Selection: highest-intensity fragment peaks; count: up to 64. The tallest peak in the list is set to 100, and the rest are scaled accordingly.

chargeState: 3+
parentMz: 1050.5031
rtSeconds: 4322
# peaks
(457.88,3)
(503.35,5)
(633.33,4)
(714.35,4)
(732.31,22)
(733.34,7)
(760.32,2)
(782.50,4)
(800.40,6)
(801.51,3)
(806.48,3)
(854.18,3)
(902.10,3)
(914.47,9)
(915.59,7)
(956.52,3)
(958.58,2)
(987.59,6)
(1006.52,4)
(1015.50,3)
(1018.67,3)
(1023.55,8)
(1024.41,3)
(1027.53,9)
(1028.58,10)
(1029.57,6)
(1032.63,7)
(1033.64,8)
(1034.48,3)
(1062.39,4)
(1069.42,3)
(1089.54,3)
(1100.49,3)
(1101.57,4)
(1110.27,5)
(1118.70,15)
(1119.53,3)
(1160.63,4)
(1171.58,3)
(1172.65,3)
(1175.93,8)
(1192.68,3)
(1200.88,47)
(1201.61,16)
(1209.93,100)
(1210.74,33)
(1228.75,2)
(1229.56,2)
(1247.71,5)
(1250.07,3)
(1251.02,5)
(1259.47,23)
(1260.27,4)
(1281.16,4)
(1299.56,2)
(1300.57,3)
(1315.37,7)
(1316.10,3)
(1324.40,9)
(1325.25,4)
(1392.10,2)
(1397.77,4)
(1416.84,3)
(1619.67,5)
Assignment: AADVFEVPNDQLGQM(ox)AEAGYINPLSPSATK, probability 0.90
Intensity explained: 57%
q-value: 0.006
Peaks accounted for: 503.35 -> y5, 633.33 -> b6, 714.35 -> b7-H2O, 732.31 -> b7, 733.34 -> b7 iso1, 782.50 -> y8-H2O, 800.40 -> y8, 801.51 -> y8 iso1, 914.47 -> y9, 915.59 -> y9 iso1, 1027.53 -> y10, 1118.70 -> b21++, 1175.93 -> b22++, 1200.88 -> y23-H2O++ or y23-NH3++, 1209.93 -> y23++, 1247.71 -> y12, 1259.47 -> y24++, 1299.56 -> b12, 1324.40 -> b25++

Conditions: Proteins were digested with trypsin. Instrument: LTQ Orbitrap Velos; fragmentation: CID. Fragment m/z values are accurate only to about 0.5.